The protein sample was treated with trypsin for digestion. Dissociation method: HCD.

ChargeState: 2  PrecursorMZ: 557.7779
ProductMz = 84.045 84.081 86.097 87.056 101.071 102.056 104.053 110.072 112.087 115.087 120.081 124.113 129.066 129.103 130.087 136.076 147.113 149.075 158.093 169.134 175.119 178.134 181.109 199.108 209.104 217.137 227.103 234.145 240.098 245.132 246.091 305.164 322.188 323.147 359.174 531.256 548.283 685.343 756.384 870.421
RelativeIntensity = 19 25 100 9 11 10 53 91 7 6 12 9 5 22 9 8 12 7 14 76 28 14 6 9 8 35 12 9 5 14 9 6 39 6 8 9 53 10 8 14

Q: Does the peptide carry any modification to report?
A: No.

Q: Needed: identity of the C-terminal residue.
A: R = arginine.

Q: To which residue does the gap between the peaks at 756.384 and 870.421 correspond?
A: Subtraction gives 114.037, which matches the residue mass of asparagine (N) (114.043).

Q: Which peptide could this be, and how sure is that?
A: LMNAHPEFR
Chance of being right: 99%
Next best: none in contention

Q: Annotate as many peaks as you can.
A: 84.05 (immonium E-H2O); 86.10 (immonium L/I); 87.06 (immonium N); 102.06 (immonium E); 104.05 (immonium M); 110.07 (immonium H); 112.09 (immonium R-NH3); 120.08 (immonium F); 158.09 (y(1)-NH3); 175.12 (y(1)); 181.11 (internal AH-CO); 199.11 (internal PE-CO); 209.10 (internal AH); 217.14 (a(2)); 227.10 (internal PE); 245.13 (b(2)); 246.09 (internal MN); 305.16 (y(2)-NH3); 322.19 (y(2)); 323.15 (internal NAH); 359.17 (b(3)); 531.26 (y(4)-NH3); 548.28 (y(4)); 685.34 (y(5)); 756.38 (y(6)); 870.42 (y(7))

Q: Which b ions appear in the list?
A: b2 and b3.